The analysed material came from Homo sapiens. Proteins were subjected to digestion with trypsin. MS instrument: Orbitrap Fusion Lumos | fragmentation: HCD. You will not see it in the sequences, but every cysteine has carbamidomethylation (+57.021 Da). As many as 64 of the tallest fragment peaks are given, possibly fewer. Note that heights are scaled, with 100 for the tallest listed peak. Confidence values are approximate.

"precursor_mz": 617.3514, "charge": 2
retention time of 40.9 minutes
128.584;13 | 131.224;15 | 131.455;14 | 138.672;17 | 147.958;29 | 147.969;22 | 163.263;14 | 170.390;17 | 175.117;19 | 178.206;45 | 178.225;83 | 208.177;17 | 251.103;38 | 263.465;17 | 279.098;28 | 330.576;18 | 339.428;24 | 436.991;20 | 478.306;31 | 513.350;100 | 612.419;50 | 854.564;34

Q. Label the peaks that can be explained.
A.
175.117 y1
251.103 a2
279.098 b2
478.306 y7²⁺
513.350 y4
612.419 y5
854.564 y6

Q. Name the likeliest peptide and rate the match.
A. DYTK(gg)VPIKR, probability 0.99

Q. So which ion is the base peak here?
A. m/z 513.350 is due to y4, that is, the last 4 residues (PIKR), charge 1+.

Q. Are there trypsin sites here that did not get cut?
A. 1 missed, following K8.

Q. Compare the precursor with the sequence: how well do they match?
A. Theoretical m/z 617.3511; mass error +0.4 ppm.